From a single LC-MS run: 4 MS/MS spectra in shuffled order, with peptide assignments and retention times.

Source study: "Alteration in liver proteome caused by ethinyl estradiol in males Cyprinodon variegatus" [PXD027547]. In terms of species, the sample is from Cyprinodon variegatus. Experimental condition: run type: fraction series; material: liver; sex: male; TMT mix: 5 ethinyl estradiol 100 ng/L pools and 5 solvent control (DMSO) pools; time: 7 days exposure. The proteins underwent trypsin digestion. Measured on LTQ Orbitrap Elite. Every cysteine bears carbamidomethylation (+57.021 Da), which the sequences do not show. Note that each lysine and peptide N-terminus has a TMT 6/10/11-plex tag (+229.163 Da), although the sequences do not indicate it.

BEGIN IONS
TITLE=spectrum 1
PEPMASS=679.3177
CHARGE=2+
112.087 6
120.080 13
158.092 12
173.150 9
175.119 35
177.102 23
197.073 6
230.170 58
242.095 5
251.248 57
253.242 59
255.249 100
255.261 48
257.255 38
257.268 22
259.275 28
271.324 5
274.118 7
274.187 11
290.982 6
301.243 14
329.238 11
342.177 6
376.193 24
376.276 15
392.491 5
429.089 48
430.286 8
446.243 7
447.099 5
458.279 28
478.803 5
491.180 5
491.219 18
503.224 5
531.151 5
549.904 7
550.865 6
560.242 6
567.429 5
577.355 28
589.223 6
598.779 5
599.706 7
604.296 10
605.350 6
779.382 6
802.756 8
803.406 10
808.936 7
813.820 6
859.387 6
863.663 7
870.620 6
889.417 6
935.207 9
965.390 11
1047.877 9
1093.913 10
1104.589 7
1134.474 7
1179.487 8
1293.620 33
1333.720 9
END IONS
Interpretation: VEFM[Oxidation]DDSNR, 99%
Fragment assignments: cleaved tag = 230.170, y1 = 175.119, b2 = 458.279, a3 = 577.355, y3 = 376.193, y4 = 491.219, a1 = 301.243, Imm-F = 120.080, y1-NH3 = 158.092, b1 = 329.238, y8-CH4SO = 965.390, a2 = 430.286, Imm-R-NH3 = 112.087, b3 = 605.350, y5-NH3 = 589.223
RT (min): 74.0

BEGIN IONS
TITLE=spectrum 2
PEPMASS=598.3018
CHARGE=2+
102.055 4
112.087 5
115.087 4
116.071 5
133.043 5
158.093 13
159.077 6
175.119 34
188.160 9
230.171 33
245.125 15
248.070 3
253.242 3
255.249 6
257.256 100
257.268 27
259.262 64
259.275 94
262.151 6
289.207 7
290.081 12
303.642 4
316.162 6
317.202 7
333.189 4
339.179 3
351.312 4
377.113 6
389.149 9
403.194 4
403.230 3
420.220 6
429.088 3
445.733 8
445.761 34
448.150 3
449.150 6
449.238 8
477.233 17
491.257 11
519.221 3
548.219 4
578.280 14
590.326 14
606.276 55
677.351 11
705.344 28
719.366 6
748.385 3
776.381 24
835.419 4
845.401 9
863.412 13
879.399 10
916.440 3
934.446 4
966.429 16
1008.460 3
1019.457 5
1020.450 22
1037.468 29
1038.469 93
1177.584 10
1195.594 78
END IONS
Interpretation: SCEVASASR, 99%
Fragment assignments: p = 1195.594, b3 = 606.276, y1 = 175.119, cleaved tag = 230.171, b4 = 705.344, b5 = 776.381, b2 = 477.233, y2-NH3 = 245.125, a3 = 578.280, y6 = 590.326, y1-NH3 = 158.093, b6 = 863.412, y5 = 491.257, a4 = 677.351, y8 = 879.399, b6-H2O = 845.401, int(CEV) = 389.149, a2 = 449.238, b1 = 317.202, a1 = 289.207, y3-NH3 = 316.162, y2 = 262.151, y4 = 420.220, y7 = 719.366, Imm-R-NH3 = 112.087, Imm-C(cam) = 133.043, a6 = 835.419, y3 = 333.189, b7 = 934.446, y4-NH3 = 403.194, Imm-E = 102.055, b7-H2O = 916.440, a5 = 748.385
RT (min): 39.9

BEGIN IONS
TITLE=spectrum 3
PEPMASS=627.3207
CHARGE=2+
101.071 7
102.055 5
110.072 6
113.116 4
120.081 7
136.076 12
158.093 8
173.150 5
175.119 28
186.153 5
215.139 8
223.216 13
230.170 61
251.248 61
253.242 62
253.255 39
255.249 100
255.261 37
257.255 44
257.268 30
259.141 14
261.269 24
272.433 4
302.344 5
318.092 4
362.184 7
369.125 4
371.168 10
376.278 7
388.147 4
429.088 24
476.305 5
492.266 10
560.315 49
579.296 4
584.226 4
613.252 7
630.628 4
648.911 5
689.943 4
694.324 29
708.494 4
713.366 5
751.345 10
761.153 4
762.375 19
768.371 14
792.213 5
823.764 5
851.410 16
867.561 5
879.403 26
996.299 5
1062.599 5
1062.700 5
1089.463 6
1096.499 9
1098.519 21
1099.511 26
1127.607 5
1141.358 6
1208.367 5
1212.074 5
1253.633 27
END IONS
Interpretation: FDSDGQVTR, 99%
Fragment assignments: cleaved tag = 230.170, y5 = 560.315, b4 = 694.324, y1 = 175.119, p = 1253.633, b6 = 879.403, y7 = 762.375, a6 = 851.410, y2-NH3 = 259.141, b5 = 751.345, b2 = 492.266, y1-NH3 = 158.093, Imm-F = 120.081, Imm-Q = 101.071, int(SDGQ) = 388.147, b3 = 579.296, int(DSD) = 318.092
RT (min): 68.5

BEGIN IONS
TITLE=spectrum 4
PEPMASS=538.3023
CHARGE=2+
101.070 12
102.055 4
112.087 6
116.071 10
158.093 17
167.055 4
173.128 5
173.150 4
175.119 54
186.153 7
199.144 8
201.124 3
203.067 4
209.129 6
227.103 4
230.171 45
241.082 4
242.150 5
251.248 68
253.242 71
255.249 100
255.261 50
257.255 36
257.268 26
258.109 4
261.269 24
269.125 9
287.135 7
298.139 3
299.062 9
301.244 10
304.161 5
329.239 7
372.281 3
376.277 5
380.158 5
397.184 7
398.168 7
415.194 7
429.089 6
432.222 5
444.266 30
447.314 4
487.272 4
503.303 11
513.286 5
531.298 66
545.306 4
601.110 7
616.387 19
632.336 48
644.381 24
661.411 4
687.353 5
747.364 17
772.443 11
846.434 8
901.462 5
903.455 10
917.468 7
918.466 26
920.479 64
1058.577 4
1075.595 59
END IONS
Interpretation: VDSIQER, 99%
Fragment assignments: b3 = 531.298, p = 1075.595, y1 = 175.119, y5 = 632.336, cleaved tag = 230.171, b2 = 444.266, b4 = 644.381, a4 = 616.387, y6 = 747.364, y1-NH3 = 158.093, Imm-Q = 101.070, b5 = 772.443, a3 = 503.303, a1 = 301.244, y3-NH3 = 415.194, y2-NH3 = 287.135, b1 = 329.239, Imm-R-NH3 = 112.087, y2 = 304.161, y3 = 432.222, b3-H2O = 513.286, y4 = 545.306, Imm-E = 102.055
RT (min): 59.7